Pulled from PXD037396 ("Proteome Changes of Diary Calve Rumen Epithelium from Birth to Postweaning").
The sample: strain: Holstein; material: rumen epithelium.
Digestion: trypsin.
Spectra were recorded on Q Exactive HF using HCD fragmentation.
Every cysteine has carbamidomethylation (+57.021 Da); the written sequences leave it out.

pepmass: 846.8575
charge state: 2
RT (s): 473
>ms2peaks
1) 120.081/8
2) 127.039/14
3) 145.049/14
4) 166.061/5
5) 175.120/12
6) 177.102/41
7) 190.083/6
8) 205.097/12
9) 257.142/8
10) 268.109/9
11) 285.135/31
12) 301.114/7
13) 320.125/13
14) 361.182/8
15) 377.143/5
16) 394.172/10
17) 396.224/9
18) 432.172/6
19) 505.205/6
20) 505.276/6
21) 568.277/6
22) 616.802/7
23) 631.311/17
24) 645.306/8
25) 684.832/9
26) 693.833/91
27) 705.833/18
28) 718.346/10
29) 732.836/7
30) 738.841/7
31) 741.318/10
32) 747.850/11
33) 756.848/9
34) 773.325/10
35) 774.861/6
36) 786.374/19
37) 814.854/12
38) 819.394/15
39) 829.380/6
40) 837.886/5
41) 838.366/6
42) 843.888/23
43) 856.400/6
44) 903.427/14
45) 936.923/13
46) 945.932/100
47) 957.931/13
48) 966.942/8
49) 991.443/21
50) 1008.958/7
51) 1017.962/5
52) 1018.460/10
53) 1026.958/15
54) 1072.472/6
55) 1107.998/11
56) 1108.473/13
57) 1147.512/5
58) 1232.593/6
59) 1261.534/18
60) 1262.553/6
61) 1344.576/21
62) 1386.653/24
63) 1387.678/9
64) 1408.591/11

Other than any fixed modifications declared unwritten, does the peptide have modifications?
Yes, it is modified: oxidation on M3.

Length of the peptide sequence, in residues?
15 residues in total.

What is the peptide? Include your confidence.
1. FHM(+15.99)NEDGQSPSSQGR (prob. 99%)

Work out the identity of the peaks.
Imm-F: 120.081
y1: 175.120
a2: 257.142
b2: 285.135
b3: 432.172
y6: 631.311
y7: 718.346
y14++: 773.325
p-CH4SO++: 814.854
y8-NH3: 829.380
y9: 903.427
y10: 1018.460
y11: 1147.512
y12: 1261.534
y13-CH4SO: 1344.576
y13: 1408.591

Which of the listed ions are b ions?
b2 and b3.

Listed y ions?
y1, y6, y7, y9, y10, y11, y12, y13 and y14.

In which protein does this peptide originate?
Repetin (RPTN, A0A3Q1M4I0), residues 1175 to 1189.